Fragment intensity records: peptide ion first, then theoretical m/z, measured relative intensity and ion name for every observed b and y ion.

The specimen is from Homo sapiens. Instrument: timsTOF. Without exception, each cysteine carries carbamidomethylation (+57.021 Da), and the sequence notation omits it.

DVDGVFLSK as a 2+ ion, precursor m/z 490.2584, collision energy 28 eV
[864.483, 29] = y8; [765.414, 100] = y7; [650.387, 67] = y6; [593.366, 42] = y5; [494.297, 59] = y4;
[347.229, 25] = y3

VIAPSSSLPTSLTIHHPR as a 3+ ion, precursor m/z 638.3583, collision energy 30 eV
[1271.722, 18] = y11; [1158.638, 35] = y10; [1061.585, 43] = y9; [873.505, 46] = y7; [850.958, 49] = y16++;
[815.439, 94] = y15++; [766.913, 50] = y14++; [760.421, 41] = y6; [679.881, 39] = y12++; [579.823, 98] = y10++;
[546.290, 42] = y4; [409.231, 100] = y3

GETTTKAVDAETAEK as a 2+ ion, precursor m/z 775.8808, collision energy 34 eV
[1275.606, 18] = b13; [1162.595, 34] = y11; [1103.521, 15] = b11; [1061.547, 40] = y10; [933.452, 100] = y9;
[903.442, 19] = b9; [689.346, 29] = b7; [648.320, 58] = y6; [577.283, 56] = y5; [347.193, 71] = y3

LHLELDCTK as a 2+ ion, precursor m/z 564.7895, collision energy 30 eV
[1015.488, 12] = y8; [881.419, 9] = b7; [878.429, 100] = y7; [765.345, 32] = y6; [721.388, 11] = b6;
[636.302, 24] = y5; [606.361, 14] = b5; [523.218, 15] = y4; [493.277, 19] = b4; [408.191, 10] = y3;
[364.234, 13] = b3; [251.150, 18] = b2

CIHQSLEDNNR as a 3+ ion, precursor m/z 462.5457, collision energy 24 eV
[868.398, 40] = b7; [847.390, 27] = y7; [760.358, 60] = y6; [739.356, 62] = b6; [647.274, 95] = y5;
[626.271, 72] = b5; [556.758, 29] = y9++; [539.240, 53] = b4; [518.232, 100] = y4; [492.216, 72] = b8++;
[434.703, 68] = b7++; [411.181, 47] = b3; [403.205, 58] = y3

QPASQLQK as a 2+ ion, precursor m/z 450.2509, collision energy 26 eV
[771.436, 57] = y7; [753.389, 85] = b7; [674.383, 94] = y6; [603.346, 77] = y5; [516.314, 100] = y4;
[388.255, 77] = y3

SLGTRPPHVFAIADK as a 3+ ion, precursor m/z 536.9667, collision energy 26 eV
[900.494, 42] = y8; [763.435, 45] = y7; [731.894, 57] = b14++; [704.888, 100] = y13++; [664.366, 52] = y6;
[638.862, 84] = b12++; [582.320, 47] = b11++; [515.294, 39] = b5; [473.267, 40] = b9++; [333.177, 49] = y3;
[306.677, 70] = b6++

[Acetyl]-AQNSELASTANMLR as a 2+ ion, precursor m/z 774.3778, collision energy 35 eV
[1306.642, 32] = y12; [1192.599, 43] = y11; [1105.567, 59] = y10; [1015.469, 17] = b10; [976.524, 70] = y9;
[944.432, 37] = b9; [863.440, 100] = y8; [843.384, 65] = b8; [792.403, 63] = y7; [756.352, 66] = b7;
[705.371, 47] = y6; [685.315, 58] = b6; [604.324, 28] = y5; [572.231, 24] = b5; [533.286, 72] = y4;
[443.188, 48] = b4; [419.243, 44] = y3; [356.156, 66] = b3; [288.203, 63] = y2; [242.114, 53] = b2